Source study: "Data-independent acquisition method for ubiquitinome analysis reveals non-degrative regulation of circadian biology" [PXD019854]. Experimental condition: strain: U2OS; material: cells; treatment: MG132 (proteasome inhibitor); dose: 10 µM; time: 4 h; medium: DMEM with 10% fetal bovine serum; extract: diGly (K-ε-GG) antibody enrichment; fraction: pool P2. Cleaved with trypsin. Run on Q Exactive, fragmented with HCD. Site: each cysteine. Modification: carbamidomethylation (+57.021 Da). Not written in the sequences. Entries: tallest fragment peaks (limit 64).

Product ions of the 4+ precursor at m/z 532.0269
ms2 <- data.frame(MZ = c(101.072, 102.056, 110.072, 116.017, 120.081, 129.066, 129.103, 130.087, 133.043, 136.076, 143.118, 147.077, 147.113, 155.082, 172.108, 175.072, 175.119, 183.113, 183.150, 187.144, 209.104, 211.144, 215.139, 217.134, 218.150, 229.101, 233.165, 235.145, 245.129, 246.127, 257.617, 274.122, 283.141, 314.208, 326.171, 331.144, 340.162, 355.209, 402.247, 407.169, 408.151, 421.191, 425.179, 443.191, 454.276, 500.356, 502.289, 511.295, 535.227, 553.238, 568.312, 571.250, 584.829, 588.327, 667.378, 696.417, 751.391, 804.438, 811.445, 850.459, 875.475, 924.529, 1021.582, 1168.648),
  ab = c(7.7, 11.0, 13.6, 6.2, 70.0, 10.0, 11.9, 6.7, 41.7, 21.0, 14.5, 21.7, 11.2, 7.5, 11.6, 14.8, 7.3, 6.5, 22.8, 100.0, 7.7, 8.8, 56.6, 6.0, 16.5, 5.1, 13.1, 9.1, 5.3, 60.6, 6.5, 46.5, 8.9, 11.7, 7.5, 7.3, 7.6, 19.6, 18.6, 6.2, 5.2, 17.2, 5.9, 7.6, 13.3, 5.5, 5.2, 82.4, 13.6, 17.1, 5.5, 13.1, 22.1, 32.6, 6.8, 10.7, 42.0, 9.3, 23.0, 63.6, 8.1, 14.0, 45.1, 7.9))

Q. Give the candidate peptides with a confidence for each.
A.
1) SSGGPGAGLCLFPLDK(gg)VHAK - 99%

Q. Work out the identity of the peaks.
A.
m/z 110.072: Imm-H
m/z 120.081: Imm-F
m/z 129.103: y1-H2O
m/z 130.087: y1-NH3
m/z 133.043: Imm-C(cam)
m/z 147.077: a2
m/z 147.113: y1
m/z 175.072: b2
m/z 218.150: y2
m/z 283.141: int(GPGA)
m/z 326.171: int(PLD)
m/z 331.144: int(GLC)
m/z 355.209: y3
m/z 421.191: int(CLF)
m/z 425.179: b6-H2O
m/z 443.191: b6
m/z 454.276: y4
m/z 502.289: y8-H2O 2+
m/z 511.295: y8 2+
m/z 553.238: b8-H2O
m/z 568.312: int(PLDK(gg))
m/z 571.250: b8
m/z 584.829: y9 2+
m/z 667.378: int(PLDK(gg)V)
m/z 696.417: y5
m/z 804.438: int(PLDK(gg)VH)
m/z 811.445: y6
m/z 924.529: y7
m/z 1021.582: y8
m/z 1168.648: y9
Looks chimeric with: TIVYWGIGR (2+, m/z 532.80): y1 175.119, b2 215.139, b3 314.208, y4 402.247, y5 588.327, y6 751.391, y7 850.459